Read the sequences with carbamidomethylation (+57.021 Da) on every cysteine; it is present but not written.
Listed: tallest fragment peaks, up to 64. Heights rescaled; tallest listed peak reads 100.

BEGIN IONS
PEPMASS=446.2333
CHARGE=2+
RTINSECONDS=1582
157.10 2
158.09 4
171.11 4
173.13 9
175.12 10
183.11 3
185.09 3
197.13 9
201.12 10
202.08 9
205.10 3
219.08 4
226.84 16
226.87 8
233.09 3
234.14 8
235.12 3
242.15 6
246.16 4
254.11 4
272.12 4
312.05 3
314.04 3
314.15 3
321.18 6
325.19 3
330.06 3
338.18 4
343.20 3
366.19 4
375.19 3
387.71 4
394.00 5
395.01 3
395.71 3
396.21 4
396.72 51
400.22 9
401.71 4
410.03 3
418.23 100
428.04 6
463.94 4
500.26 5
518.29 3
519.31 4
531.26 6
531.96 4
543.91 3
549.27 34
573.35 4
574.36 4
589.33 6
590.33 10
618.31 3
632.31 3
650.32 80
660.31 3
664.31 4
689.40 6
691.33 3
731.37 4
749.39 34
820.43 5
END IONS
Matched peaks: y4+ at 418.23; y6+ at 650.32; y5+ at 549.27; y7+ at 749.39; internal VT at 201.12; y4-H2O+ at 400.22; internal VT-CO at 173.13; y2+ at 234.14; b3+ at 242.15; y3+ at 321.18; y5-H2O+ at 531.26; y8+ at 820.43; y7-H2O+ at 731.37; y7-H2O++ at 366.19; internal PSS at 272.12; internal PSS-H2O at 254.11; internal AV at 171.11; y8-H2O++ at 401.71; y7++ at 375.19; b4+ at 343.20; b4-H2O+ at 325.19; internal TM-CO at 205.10; internal VT-H2O at 183.11; internal TM at 233.09; y6-H2O+ at 632.31; internal PS at 185.09; internal PS-CO at 157.10
Assignment: AAVTMPSSK
Conf.: 0.99
Mass error: -1.2 ppm; Intensity explained: 61%; Bond coverage: 7 of 8; Residues the ladder does not order: S8-K9

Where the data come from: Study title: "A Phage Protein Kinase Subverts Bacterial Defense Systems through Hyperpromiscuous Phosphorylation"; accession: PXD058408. The origin of the sample is Escherichia coli. Sample conditions: material: cells. Digested with trypsin. Peptides were fragmented with HCD.